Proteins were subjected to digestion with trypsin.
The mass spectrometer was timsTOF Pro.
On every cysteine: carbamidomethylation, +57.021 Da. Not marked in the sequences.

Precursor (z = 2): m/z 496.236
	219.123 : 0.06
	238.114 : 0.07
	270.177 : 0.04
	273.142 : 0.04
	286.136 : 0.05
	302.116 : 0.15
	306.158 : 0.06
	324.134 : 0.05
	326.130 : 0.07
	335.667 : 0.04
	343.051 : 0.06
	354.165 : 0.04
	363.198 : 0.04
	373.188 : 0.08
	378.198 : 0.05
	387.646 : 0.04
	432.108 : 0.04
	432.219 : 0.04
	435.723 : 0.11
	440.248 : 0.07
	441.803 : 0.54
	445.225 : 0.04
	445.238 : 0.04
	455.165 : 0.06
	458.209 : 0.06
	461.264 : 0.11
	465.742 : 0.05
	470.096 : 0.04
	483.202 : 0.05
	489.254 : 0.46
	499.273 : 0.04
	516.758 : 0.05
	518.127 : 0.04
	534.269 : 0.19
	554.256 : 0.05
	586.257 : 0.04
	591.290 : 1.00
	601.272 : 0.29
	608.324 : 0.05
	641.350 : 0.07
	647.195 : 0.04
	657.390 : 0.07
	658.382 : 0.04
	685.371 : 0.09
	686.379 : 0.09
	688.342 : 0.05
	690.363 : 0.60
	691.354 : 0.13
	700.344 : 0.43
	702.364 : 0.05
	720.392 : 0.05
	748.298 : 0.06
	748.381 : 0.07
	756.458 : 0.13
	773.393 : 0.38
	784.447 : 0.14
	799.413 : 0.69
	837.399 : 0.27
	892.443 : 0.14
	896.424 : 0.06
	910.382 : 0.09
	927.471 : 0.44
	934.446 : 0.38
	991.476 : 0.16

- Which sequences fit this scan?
  GPM(ox)VGEVMR
Posterior probability: 99%

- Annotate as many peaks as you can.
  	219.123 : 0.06 ?
	238.114 : 0.07 ?
	270.177 : 0.04 ?
	273.142 : 0.04 ?
	286.136 : 0.05 ?
	302.116 : 0.15 b3
	306.158 : 0.06 y2
	324.134 : 0.05 ?
	326.130 : 0.07 ?
	335.667 : 0.04 ?
	343.051 : 0.06 ?
	354.165 : 0.04 ?
	363.198 : 0.04 ?
	373.188 : 0.08 ?
	378.198 : 0.05 ?
	387.646 : 0.04 ?
	432.108 : 0.04 ?
	432.219 : 0.04 ?
	435.723 : 0.11 ?
	440.248 : 0.07 ?
	441.803 : 0.54 ?
	445.225 : 0.04 ?
	445.238 : 0.04 ?
	455.165 : 0.06 ?
	458.209 : 0.06 b5
	461.264 : 0.11 ?
	465.742 : 0.05 ?
	470.096 : 0.04 ?
	483.202 : 0.05 ?
	489.254 : 0.46 ?
	499.273 : 0.04 ?
	516.758 : 0.05 ?
	518.127 : 0.04 ?
	534.269 : 0.19 y4
	554.256 : 0.05 ?
	586.257 : 0.04 ?
	591.290 : 1.00 y5
	601.272 : 0.29 ?
	608.324 : 0.05 ?
	641.350 : 0.07 ?
	647.195 : 0.04 ?
	657.390 : 0.07 ?
	658.382 : 0.04 ?
	685.371 : 0.09 ?
	686.379 : 0.09 ?
	688.342 : 0.05 ?
	690.363 : 0.60 y6
	691.354 : 0.13 ?
	700.344 : 0.43 ?
	702.364 : 0.05 ?
	720.392 : 0.05 ?
	748.298 : 0.06 ?
	748.381 : 0.07 ?
	756.458 : 0.13 ?
	773.393 : 0.38 y7-CH4SO
	784.447 : 0.14 ?
	799.413 : 0.69 ?
	837.399 : 0.27 y7
	892.443 : 0.14 ?
	896.424 : 0.06 ?
	910.382 : 0.09 ?
	927.471 : 0.44 ?
	934.446 : 0.38 y8
	991.476 : 0.16 ?
Probably co-isolated: FRGQPVVVMGHEK, 3+, precursor 495.26. Ions: b4 489.254, y5 601.272, y6 700.344, b7 784.447, y7 799.413